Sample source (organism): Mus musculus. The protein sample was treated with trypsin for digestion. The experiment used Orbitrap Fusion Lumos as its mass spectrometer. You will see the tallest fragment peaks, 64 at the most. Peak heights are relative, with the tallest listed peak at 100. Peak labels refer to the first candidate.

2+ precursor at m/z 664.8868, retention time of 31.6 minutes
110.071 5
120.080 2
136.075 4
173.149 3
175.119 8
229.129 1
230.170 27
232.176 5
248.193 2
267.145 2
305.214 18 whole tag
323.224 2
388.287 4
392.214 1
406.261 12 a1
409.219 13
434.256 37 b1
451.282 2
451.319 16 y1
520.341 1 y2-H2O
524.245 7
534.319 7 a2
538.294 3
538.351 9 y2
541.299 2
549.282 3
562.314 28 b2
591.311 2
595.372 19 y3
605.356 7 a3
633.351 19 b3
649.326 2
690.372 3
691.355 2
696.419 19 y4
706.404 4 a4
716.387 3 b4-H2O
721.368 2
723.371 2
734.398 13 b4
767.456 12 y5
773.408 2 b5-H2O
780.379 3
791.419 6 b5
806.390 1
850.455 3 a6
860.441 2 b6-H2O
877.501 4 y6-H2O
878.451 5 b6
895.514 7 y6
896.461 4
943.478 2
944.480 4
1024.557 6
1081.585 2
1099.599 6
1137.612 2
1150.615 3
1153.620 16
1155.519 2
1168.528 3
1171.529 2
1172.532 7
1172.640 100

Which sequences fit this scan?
{"(+304.21)-EQATGSK(+304.21)": "99%"}